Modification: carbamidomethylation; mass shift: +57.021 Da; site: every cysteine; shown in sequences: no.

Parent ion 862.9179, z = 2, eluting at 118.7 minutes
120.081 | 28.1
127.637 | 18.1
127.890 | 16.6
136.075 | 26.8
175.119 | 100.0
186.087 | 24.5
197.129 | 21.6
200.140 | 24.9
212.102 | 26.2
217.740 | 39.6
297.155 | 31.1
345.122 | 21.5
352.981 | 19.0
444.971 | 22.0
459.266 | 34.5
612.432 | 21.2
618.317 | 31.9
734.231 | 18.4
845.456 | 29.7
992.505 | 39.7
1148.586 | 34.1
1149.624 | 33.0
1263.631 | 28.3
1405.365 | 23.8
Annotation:
  175.119 y1 +R
  618.317 y5
  845.456 y7 +NL
  992.505 y8 +F
  1148.586 y10 +GV
  1263.631 y11 +D
  212.102 b3-CH4SO
  345.122 b4-H2O
  120.081 Imm-F
Best candidate: AGM(+15.99)SVDGVFNLTNIDR (good, 90%)
Chemical formula: C72H117N21O26S; Error: +0.8 ppm; Intensity explained: 48%; From protein: Carbamoyl phosphate synthase large chain (carB, B4F2U1); Taxon: Proteus mirabilis; Neutral mass: 1723.821 Da; Order not fixed by the main ion series: A1-V5, G7-V8, N10-L11, T12-D15

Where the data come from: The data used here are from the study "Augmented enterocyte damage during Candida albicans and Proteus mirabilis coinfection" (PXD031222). The study's record names Candida albicans and Proteus mirabilis HI4320. Conditions of this sample: strain: HI4320; medium: KBM cell culture medium; treatment: none (unconditioned medium); time: 5 h. The proteins had been digested by trypsin. MS used: Q Exactive HF.